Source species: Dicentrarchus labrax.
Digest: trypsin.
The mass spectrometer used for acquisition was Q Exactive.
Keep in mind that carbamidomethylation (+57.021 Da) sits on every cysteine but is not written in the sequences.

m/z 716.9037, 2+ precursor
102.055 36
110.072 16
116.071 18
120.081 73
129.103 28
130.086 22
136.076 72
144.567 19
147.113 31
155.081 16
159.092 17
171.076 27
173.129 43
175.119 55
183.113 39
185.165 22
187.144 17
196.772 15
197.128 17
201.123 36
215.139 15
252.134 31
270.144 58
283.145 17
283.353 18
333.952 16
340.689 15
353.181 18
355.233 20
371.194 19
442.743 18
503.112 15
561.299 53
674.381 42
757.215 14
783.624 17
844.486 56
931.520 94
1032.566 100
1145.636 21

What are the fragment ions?
1032.57 (y(10)); 931.52 (y(9)); 270.14 (b(3)-H2O); 844.49 (y(8)); 175.12 (y(1)); 561.30 (y(5)); 173.13 (a(2)); 674.38 (y(6)); 183.11 (b(2)-H2O); 201.12 (b(2)); 187.14 (int(LT-CO)); 197.13 (int(LT-H2O)); 215.14 (int(LT))

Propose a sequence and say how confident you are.
ISSLTSGLLTIGDR (0.99)

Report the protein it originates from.
ATP-citrate synthase (aclyb, A0A8C4EIW4), residues 941 to 954 (shared; other genes: 6).